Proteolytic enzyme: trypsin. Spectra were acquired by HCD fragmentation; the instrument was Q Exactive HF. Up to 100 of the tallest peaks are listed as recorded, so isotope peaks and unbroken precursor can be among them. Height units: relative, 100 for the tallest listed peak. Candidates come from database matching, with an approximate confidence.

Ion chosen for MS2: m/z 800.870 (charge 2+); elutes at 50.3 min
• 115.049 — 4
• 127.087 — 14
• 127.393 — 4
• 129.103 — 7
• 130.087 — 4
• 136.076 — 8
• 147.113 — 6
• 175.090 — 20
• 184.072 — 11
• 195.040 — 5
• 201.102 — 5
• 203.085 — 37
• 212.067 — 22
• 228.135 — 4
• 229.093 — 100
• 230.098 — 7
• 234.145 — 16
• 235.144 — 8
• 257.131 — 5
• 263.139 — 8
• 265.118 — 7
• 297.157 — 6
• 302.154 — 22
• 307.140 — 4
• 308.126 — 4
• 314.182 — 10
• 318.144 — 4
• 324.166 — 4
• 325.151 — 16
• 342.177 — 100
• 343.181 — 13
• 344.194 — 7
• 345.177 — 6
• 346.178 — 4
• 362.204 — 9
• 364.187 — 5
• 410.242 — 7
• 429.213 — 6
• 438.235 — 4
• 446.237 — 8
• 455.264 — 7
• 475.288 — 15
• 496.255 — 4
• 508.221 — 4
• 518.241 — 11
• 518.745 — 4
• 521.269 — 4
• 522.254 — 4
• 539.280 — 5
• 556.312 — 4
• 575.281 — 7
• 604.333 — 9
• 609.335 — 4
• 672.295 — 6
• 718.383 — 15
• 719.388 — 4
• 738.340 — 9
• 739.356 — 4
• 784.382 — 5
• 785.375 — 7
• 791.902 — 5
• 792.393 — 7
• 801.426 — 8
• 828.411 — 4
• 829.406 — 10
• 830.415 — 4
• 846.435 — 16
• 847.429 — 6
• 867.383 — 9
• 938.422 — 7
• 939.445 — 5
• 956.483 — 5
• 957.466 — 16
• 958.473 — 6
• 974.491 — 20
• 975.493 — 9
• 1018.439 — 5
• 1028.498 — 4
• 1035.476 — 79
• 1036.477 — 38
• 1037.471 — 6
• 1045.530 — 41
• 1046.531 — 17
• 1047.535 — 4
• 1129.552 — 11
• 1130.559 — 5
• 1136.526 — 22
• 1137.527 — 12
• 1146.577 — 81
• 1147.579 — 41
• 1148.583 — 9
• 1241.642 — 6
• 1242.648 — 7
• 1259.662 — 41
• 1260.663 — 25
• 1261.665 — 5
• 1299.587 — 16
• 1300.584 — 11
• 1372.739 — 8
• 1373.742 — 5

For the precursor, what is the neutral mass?
1599.725 Da, where the mass equals 2 times (m/z − 1.00728).

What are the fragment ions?
129.103 y1-H2O, 130.087 y1-NH3, 136.076 Y immonium, 147.113 y1, 175.090 a2, 203.085 b2, 302.154 b3, 346.178 int VYT-H2O, 364.187 int VYT, 429.213 y4-NH3, 446.237 y4, 518.241 y9^2, 518.745 y9^2 M+1, 575.281 y5, 738.340 y6, 867.383 y7, 938.422 y8, 1035.476 y9, 1036.477 y9 M+1, 1037.471 y9 M+2, 1136.526 y10, 1137.527 y10 M+1, 1299.587 y11, 1300.584 y11 M+1

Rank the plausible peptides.
AMVYTPAEYEQGNK, 99%
Probable second peptide in the scan: NNLLTAQQNELQSK (2+, m/z 800.92): 229.093 b2, 234.145 y2, 342.177 b3, 362.204 y3, 455.264 b4, 475.288 y4, 556.312 b5, 604.333 y5, 846.435 y7, 974.491 y8, 1045.530 y9, 1146.577 y10, 1259.662 y11, 1372.739 y12